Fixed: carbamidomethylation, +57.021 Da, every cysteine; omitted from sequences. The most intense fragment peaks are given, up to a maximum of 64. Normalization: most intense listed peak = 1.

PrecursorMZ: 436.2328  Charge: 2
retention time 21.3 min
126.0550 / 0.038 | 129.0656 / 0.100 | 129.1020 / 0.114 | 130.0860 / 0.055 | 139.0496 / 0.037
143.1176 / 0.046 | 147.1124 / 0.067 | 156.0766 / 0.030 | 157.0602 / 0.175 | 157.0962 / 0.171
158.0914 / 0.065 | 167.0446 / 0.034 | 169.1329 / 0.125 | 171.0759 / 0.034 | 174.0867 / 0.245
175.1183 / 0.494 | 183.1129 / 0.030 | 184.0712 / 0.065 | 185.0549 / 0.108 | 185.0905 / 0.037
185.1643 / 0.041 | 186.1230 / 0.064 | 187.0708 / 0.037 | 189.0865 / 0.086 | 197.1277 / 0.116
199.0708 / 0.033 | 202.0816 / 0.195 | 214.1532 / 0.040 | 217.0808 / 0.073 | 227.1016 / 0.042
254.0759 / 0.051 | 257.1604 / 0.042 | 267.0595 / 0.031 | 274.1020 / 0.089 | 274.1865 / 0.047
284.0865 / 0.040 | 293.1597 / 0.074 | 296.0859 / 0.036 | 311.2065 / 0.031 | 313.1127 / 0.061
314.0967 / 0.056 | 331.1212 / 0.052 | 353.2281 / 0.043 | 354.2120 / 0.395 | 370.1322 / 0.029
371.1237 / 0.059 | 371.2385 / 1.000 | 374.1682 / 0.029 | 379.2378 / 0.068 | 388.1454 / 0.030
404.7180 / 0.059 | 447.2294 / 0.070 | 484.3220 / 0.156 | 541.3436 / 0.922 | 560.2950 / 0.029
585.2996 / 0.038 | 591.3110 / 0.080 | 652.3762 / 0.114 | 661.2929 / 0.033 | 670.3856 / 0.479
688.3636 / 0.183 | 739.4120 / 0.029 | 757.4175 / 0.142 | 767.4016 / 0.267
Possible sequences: {"NSEGIPVR": "confident, 99%"}
Modifications: none
Molecular formula: C36H62N12O13
Precursor error: -5.6 ppm
Intensity explained: 70%
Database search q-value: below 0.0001
Precursor neutral mass: 870.451 Da
Assigned peaks: 158.0914 = y1-NH3, 169.1329 = PV-CO internal, 174.0867 = a2, 175.1183 = y1, 184.0712 = b2-H2O, 185.0549 = b2-NH3, 187.0708 = EG internal, 189.0865 = SE-CO internal, 197.1277 = PV internal, 199.0708 = SE-H2O internal, 202.0816 = b2, 217.0808 = SE internal, 257.1604 = y2-NH3, 274.1020 = SEG internal, 274.1865 = y2, 313.1127 = b3-H2O, 314.0967 = b3-NH3, 331.1212 = b3, 353.2281 = y3-H2O, 354.2120 = y3-NH3, 370.1322 = b4-H2O, 371.2385 = y3, 388.1454 = b4, 484.3220 = y4, 541.3436 = y5, 652.3762 = y6-H2O, 670.3856 = y6, 739.4120 = y7-H2O, 757.4175 = y7

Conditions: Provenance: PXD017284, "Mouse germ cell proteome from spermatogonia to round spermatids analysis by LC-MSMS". The sample was sourced from Mus musculus. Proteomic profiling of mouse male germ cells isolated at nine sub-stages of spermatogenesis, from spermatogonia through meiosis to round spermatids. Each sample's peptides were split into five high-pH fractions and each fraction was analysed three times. Sample details: material: male germ cells; fraction: fraction 1. The peptides come from proteins digested with trypsin. Acquisition: HCD on Q Exactive HF.